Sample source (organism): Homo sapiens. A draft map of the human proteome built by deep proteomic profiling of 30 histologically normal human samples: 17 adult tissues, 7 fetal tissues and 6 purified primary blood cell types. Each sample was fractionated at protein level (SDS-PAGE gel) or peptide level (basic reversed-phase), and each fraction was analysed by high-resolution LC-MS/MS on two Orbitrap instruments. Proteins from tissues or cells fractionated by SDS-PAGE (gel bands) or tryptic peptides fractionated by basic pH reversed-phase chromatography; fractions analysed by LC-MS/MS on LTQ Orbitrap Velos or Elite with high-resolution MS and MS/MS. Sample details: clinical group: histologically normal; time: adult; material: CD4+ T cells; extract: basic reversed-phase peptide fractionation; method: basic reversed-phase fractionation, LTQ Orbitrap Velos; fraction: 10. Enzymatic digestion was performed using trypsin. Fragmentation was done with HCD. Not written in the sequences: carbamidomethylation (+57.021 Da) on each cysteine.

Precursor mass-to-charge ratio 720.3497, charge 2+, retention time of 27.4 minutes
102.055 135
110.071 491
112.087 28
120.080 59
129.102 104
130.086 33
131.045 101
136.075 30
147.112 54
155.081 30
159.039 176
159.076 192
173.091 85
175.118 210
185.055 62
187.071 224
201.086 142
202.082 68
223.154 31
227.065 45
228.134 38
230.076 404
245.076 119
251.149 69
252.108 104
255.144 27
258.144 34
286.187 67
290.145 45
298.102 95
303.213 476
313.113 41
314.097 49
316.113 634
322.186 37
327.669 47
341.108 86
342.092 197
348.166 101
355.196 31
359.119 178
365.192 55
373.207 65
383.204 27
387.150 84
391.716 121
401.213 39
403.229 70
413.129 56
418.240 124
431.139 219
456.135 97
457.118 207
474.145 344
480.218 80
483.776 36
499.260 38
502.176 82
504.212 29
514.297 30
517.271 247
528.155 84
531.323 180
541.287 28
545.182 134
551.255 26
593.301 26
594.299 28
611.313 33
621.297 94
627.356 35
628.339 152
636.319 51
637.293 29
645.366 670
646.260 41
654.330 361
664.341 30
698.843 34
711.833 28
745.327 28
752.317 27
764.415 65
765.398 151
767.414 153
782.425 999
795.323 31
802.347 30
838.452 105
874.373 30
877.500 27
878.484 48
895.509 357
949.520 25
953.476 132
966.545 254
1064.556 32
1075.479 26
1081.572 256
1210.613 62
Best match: (+43.01)-DAEDALHNLDRK
Posterior probability: 99%
Modifications: carbamylation on the N-terminus; Elemental formula: C58H94N20O23; Precursor mass error: +3.3 ppm; Bond coverage: 11 of 11; Observed mass: 1438.685 Da; Order not fixed by the main ion series: none
Peaks accounted for: {"y1+": 147.11, "y2+": 303.21, "y3+": 418.24, "y4+": 531.32, "y5+": 645.37, "y6+": 782.43, "y6++": 391.72, "y7+": 895.51, "y8+": 966.55, "y8++": 483.78, "y9+": 1081.57, "y9++": 541.29, "y10+": 1210.61, "b1+": 159.04, "b2+": 230.08, "b3+": 359.12, "b4+": 474.15, "b5+": 545.18, "b7+": 795.32, "y1-H2O+": 129.10, "y1-NH3+": 130.09, "y2-NH3+": 286.19, "y3-NH3+": 401.21, "y4-NH3+": 514.30, "y5-H2O+": 627.36, "y5-NH3+": 628.34, "y6-H2O+": 764.42, "y6-NH3+": 765.40, "y6-NH3++": 383.20, "y7-H2O+": 877.50, "y7-NH3+": 878.48, "y8-NH3+": 949.52, "b3-H2O+": 341.11, "b4-H2O+": 456.14, "a1+": 131.05, "a2+": 202.08, "p-NH3++": 711.83, "int DA-CO": 159.08, "int AE-CO": 173.09, "int DA": 187.07, "int AE": 201.09, "int LH-CO": 223.15, "int ED-H2O": 227.07, "int NL": 228.13, "int ED": 245.08, "int LH": 251.15, "int HN": 252.11, "int AED-H2O": 298.10, "int AED": 316.11, "int ALH": 322.19, "int LHN": 365.19, "int AEDA": 387.15, "int HNLD": 480.22, "int NLDR": 499.26, "imm. E": 102.06, "imm. H": 110.07, "imm. R-NH3": 112.09}